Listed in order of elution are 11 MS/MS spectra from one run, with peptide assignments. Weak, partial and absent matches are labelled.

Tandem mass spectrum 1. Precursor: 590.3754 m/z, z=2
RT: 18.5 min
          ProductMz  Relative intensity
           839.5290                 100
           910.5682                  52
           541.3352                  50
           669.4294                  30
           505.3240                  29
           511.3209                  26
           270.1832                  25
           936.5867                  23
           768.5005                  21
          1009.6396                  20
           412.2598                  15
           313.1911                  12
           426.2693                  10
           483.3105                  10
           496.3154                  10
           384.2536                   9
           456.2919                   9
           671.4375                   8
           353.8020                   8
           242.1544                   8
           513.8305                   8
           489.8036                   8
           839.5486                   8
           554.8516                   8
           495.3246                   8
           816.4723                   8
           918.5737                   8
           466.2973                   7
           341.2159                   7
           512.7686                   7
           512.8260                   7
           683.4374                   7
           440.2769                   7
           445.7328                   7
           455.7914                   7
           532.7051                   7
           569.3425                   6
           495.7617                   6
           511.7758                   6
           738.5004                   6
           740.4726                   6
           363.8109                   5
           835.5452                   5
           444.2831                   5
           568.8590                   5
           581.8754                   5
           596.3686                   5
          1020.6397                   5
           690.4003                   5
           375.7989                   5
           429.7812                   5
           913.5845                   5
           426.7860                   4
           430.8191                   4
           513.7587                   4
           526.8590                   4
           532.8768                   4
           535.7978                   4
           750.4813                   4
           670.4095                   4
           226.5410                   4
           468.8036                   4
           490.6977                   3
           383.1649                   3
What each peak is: {"y4+": 444.28, "y5+ +P": 541.34, "y6+ +K": 669.43, "y7+ +V": 768.50, "y8+ +A": 839.53, "y9+ +A": 910.57, "y9++": 455.79, "y10+ +V": 1009.64, "y10++": 505.32, "y11++ +V": 554.85, "b3+ +AVV": 270.18, "b4+ +A": 341.22, "b5+ +A": 412.26, "b6+ +V": 511.32, "b9+ +KPV": 835.55, "b10+ +T": 936.59, "b10++": 468.80, "y4-H2O+": 426.27, "y7-H2O+": 750.48, "y10-H2O++": 496.32, "b10-H2O+": 918.57}
Call: AVVAAVKPVTPK
Certainty: 0.99

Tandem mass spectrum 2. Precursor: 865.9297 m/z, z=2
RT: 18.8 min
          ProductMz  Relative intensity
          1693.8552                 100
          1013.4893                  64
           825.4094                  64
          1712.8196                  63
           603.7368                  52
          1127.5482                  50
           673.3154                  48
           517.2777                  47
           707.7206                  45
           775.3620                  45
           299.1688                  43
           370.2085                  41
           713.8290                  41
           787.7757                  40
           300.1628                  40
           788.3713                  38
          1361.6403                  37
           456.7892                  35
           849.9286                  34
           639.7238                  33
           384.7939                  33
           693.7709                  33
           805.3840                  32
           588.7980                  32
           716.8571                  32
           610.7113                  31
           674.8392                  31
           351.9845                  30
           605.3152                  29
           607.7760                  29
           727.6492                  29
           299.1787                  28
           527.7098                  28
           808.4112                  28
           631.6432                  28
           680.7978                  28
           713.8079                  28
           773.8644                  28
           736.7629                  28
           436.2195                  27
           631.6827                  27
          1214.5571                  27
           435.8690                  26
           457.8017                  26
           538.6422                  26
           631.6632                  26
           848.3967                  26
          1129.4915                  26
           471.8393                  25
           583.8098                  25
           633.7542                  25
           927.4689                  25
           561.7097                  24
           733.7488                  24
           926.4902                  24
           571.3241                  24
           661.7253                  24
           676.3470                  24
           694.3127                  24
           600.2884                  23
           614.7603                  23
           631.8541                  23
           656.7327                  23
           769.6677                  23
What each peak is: {"y6+": 825.41, "y8+ +ST": 1013.49, "y9+ +N": 1127.55, "y10+ +S": 1214.56, "y11+ +F": 1361.64, "y12++ +A": 716.86, "y13++ +N": 773.86, "b3+ +AIN": 299.17, "b4+ +A": 370.21, "b5+ +F": 517.28, "b8+ +SNS": 805.38, "b8-NH3+": 788.37, "int SYK[Carbamidomethyl]": 436.22}
Call: AINAFSNSTTNSYK[Carbamidomethyl]R
Certainty: 0.65
Lower-ranked matches: other (0.35)

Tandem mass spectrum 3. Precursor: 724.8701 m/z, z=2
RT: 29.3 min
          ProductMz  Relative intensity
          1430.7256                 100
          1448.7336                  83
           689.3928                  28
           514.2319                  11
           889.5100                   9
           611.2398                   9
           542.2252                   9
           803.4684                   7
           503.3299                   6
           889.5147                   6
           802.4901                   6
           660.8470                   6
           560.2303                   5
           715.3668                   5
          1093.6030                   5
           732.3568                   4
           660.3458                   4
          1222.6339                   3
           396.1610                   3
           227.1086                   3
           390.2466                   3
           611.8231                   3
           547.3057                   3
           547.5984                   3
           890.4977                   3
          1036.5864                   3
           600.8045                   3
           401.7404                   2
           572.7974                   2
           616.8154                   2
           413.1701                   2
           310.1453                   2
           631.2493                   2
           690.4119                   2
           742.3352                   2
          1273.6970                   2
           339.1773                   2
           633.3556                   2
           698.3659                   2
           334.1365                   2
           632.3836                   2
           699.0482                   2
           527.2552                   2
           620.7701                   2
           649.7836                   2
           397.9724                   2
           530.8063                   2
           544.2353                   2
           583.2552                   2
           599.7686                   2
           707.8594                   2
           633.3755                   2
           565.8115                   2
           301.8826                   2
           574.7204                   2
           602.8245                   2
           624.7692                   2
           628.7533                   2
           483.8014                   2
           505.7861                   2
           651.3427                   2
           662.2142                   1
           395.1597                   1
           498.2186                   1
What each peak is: {"y3+ +SKR": 390.25, "y4+ +I": 503.33, "y5+ +E": 632.38, "y6+ +G": 689.39, "y7+ +L": 802.49, "y7++": 401.74, "y8+ +S": 889.51, "y9+ +F": 1036.59, "y10+ +G": 1093.60, "y10++": 547.31, "y11+ +Q[Deamidated]": 1222.63, "y11++": 611.82, "y12++ +P": 660.35, "b4+": 413.17, "b5+ +F": 560.23, "y11-H2O++": 602.82, "y12-H2O++": 651.34, "b4-H2O+": 395.16, "b5-H2O+": 542.23, "b7-H2O+": 742.34, "precursor+": 1448.73, "y12++ M+1": 660.85}
Call: EPQ[Deamidated]GFSLGEISKR
Certainty: 0.99

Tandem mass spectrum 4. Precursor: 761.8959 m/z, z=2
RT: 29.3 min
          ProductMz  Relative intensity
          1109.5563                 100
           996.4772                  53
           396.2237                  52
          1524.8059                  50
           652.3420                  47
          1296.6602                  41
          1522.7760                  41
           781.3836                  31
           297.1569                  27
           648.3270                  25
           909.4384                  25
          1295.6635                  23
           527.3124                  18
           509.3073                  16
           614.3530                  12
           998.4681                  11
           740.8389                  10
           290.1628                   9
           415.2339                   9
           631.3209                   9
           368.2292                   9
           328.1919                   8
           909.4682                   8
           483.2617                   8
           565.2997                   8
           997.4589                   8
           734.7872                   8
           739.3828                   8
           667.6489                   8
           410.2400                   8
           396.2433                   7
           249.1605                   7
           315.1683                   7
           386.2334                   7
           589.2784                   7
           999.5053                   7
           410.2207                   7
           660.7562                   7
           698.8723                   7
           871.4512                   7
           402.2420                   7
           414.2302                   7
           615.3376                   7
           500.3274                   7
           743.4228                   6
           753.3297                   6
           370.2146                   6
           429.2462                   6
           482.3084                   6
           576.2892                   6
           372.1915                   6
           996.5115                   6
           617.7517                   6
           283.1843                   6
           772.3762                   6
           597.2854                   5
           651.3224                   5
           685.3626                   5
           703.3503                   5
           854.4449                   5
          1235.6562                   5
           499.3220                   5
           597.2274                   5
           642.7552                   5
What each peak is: {"y3+ +INR": 402.24, "y4+ +Y": 565.30, "y5+ +S": 652.34, "y6+ +E": 781.38, "y7+ +Q": 909.44, "y8+ +S": 996.48, "y9+ +I": 1109.56, "y11+ +SV": 1295.66, "y11++": 648.33, "b4+": 315.17, "b5+ +V": 414.23, "b6+ +I": 527.31, "b7+ +S": 614.35, "b9+ +QE": 871.45, "b4-H2O+": 297.16, "b5-H2O+": 396.22, "b6-H2O+": 509.31, "a6+": 499.32, "precursor+": 1522.78}
Call: GAVSVISQESYINR
Certainty: 0.99

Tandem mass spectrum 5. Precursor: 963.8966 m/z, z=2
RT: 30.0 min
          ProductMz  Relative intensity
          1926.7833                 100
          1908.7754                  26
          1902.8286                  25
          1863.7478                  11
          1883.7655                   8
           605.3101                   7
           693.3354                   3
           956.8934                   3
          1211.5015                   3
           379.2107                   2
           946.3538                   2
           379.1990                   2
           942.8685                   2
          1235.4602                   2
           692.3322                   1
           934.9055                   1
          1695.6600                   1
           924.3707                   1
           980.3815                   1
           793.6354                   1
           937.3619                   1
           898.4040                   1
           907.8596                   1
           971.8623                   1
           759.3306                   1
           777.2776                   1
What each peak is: {"y3+ +FGR": 379.21, "y5+ +PE": 605.31, "b11+": 1235.46, "b15+": 1695.66, "precursor+": 1926.78}
Call: GKNDFDGFNTDSPEFGR and an aluminium ion in place of three protons (+23.958 Da), position not fixed by the fragments
Certainty: 0.40
Lower-ranked matches: other (0.60)

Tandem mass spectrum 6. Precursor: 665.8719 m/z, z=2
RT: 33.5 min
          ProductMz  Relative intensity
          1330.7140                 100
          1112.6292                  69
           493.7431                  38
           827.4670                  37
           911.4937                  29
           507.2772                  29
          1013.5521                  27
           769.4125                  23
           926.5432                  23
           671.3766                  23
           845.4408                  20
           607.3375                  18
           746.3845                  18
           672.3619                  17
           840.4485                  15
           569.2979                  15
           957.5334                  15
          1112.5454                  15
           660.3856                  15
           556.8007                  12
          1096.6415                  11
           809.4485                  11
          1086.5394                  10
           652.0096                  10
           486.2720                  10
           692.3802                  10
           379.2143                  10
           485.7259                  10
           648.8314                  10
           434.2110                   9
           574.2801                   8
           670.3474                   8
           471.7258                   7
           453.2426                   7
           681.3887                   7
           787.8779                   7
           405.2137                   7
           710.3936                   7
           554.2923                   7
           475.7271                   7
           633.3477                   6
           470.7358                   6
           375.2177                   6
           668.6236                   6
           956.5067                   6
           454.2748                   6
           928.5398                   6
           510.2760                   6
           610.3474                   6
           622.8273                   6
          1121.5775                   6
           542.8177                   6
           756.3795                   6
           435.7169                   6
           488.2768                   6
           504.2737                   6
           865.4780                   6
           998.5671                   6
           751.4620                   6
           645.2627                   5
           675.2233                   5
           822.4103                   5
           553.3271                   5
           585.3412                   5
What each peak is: {"y4+": 375.22, "y7+ +PAQ": 671.38, "y8+ +R": 827.47, "y9+ +V": 926.54, "y11+ +VA": 1096.64, "b4+": 405.21, "b5+ +V": 504.27, "b6+ +R": 660.39, "b7++ +P": 379.21, "b10+ +AQG": 1013.55, "b10++": 507.28, "b11+ +V": 1112.63, "b12++ +T": 607.34, "y8-H2O+": 809.45, "b5-H2O+": 486.27, "int PAQGV": 453.24, "int PAQGVT": 554.29}
Call: FSVAVRPAQGVTV
Certainty: 0.99

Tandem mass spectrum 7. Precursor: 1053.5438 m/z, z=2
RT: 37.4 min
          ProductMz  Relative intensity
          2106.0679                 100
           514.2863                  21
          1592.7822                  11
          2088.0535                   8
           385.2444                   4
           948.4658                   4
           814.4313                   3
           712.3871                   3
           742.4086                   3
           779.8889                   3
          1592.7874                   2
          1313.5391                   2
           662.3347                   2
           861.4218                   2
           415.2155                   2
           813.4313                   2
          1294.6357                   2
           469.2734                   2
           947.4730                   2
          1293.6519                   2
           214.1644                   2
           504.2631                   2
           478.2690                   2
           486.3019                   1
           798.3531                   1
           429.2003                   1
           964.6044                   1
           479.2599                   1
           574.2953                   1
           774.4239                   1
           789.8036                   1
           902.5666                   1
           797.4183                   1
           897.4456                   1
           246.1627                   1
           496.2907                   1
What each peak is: {"y6+": 574.30, "y10+": 948.47, "y13+ +PFT": 1293.65, "y16+ +PTT": 1592.79, "y17++ +E": 861.42, "y19++ +TA": 947.47, "b4+": 385.24, "b5+ +E": 514.29, "b7+ +PT": 712.39, "b8+ +T": 813.43, "precursor+": 2106.07, "int EPTT": 429.20}
Call: IVTAEPTTPFTSSLSAEAGAR
Certainty: 0.90

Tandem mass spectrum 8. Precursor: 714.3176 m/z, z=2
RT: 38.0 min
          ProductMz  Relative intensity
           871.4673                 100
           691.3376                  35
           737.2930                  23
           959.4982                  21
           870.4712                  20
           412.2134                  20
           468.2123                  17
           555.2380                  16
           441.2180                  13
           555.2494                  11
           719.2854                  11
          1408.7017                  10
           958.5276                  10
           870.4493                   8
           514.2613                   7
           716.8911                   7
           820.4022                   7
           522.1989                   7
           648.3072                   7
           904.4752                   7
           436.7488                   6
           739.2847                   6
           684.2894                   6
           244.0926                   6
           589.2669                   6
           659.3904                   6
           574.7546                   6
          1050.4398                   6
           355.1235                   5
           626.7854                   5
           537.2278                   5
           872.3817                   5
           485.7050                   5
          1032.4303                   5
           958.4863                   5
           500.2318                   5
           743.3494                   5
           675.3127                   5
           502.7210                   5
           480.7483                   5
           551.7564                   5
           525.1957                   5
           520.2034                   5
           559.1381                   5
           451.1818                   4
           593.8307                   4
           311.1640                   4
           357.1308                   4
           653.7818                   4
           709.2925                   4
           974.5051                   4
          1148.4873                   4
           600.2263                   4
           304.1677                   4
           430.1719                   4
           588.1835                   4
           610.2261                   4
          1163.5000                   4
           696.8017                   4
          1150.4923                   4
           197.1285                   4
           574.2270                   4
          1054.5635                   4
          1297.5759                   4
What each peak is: {"y7+": 691.34, "b6+": 737.29, "b10+": 1148.49, "b6-H2O+": 719.29, "a6+": 709.29}
Call: FSQDMQPTNVFGG
Certainty: 0.60
Lower-ranked matches: other (0.40)

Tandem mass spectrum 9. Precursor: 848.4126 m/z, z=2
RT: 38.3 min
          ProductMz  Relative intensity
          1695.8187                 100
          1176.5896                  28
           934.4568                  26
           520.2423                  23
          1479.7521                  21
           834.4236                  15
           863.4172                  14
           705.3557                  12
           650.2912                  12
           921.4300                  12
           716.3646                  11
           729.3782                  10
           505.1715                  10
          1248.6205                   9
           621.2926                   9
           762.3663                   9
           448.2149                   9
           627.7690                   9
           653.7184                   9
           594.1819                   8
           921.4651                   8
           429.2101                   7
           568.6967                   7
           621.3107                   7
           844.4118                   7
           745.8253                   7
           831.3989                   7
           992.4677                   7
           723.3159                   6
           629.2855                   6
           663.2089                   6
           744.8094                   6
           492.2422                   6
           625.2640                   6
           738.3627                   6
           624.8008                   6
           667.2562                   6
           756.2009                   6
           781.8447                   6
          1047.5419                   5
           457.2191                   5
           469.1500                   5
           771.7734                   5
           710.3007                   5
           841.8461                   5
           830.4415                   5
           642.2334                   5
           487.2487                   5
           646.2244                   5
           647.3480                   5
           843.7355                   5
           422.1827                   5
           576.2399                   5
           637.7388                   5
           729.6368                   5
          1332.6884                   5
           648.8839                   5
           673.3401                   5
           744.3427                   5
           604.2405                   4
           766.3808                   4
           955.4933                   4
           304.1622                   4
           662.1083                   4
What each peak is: {"y4+": 448.21, "y6+ +KE": 705.36, "y9+ +TGA": 934.46, "y10+ +L": 1047.54, "y11+ +E": 1176.59, "y13+ +GV": 1332.69, "y14+ +F": 1479.75, "b5+": 520.24, "b7+ +EL": 762.37, "b8+ +T": 863.42, "b12+": 1248.62, "b12++": 624.80, "b13++ +P": 673.34, "b7-H2O+": 744.34, "a5+": 492.24, "precursor+": 1695.82}
Call: SEFGVELTGAKEPQGF
Certainty: 0.99

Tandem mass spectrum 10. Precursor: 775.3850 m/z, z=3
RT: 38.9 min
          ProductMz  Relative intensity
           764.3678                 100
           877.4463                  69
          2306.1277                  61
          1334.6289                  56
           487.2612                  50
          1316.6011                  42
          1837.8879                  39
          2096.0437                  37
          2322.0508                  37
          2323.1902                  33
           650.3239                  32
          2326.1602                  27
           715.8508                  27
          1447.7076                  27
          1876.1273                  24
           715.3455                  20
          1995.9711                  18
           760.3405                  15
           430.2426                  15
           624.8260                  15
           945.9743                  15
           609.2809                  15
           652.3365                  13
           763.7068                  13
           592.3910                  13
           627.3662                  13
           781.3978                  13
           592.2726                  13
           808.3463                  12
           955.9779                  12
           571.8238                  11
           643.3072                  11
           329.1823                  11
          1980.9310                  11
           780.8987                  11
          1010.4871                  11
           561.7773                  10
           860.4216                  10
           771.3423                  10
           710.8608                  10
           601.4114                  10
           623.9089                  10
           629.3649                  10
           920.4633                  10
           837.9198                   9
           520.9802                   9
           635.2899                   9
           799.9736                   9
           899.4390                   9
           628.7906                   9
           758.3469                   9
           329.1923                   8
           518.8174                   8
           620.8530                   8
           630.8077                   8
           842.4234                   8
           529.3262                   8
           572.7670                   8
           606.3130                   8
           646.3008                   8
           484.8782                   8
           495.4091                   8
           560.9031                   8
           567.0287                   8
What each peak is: {"y3+ +PGR": 329.19, "y4+ +T": 430.24, "y5+ +G": 487.26, "y6+ +Y": 650.32, "y7+ +N": 764.37, "y8+ +L": 877.45, "y15++": 899.44, "y16++ +L": 955.98, "y18+ +NA": 2096.04, "b11+": 1334.63, "b12+ +I": 1447.71, "b13++ +L": 780.90, "b14++ +N": 837.92, "b15+ +Y": 1837.89, "b17+ +GT": 1995.97, "y8-NH3+": 860.42, "b11-H2O+": 1316.60, "b12-H2O++": 715.35, "b12-NH3++": 715.85, "int K[Carbamidomethyl]DYQ": 592.27, "b13++ M+1": 781.40}
Call: VENALDK[Carbamidomethyl]DYQTILNYGTPGR
Certainty: 0.70
Lower-ranked matches: other (0.30)

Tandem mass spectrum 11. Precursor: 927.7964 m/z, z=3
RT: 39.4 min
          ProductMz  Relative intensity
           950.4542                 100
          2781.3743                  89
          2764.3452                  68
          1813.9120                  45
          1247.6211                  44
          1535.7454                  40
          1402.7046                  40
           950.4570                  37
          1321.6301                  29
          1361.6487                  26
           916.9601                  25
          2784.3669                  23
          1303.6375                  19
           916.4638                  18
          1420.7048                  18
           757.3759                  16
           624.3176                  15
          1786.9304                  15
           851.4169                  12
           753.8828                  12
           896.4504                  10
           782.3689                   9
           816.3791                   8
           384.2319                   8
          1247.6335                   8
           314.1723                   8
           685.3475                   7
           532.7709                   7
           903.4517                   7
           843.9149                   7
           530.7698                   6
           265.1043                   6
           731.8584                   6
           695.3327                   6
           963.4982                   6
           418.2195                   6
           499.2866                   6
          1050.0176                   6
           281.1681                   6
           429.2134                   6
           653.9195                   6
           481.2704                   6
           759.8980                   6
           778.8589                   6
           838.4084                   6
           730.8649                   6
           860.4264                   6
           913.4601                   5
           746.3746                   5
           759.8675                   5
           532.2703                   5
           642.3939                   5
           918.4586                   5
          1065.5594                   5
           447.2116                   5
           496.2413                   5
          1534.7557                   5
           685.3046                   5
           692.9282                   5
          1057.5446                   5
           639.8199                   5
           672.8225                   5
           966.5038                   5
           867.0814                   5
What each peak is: {"y4+": 447.21, "y6+ +TF": 695.33, "y7+ +S": 782.37, "y9+ +PA": 950.46, "y10++ +I": 532.27, "y12+ +PS": 1247.62, "y12++": 624.32, "y13+ +N": 1361.65, "y14++ +V": 730.86, "b3+ +AEL": 314.17, "b4+ +K[Carbamidomethyl]": 499.29, "b6+ +GE": 685.35, "b7+ +M": 816.38, "b9+ +LQ": 1057.54, "b11+ +YT": 1321.63, "b12+ +V": 1420.70, "b13+ +N": 1534.76, "b16++ +PSI": 916.46, "y4-H2O+": 429.21, "y13-NH3++": 672.82, "y17-NH3++": 918.46, "b4-H2O+": 481.27, "b11-H2O+": 1303.64, "b12-H2O+": 1402.70, "b15-NH3++": 851.42, "b16-H2O+": 1813.91, "precursor+": 2781.37, "y10++ M+1": 532.77, "b16++ M+1": 916.96}
Call: AELK[Carbamidomethyl]GEMLQYTVNPSIPASTFNADK
Certainty: 0.70
Lower-ranked matches: other (0.30)

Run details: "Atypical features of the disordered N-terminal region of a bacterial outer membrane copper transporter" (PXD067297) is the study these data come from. Sample species: Caulobacter vibrioides NA1000. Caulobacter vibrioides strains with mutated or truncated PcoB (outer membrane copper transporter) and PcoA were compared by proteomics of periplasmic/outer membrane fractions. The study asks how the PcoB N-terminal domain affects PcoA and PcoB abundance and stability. Sample conditions: strain: NA1000; medium: PYE. The protein sample was treated with trypsin for digestion. Instrument used: timsTOF Pro.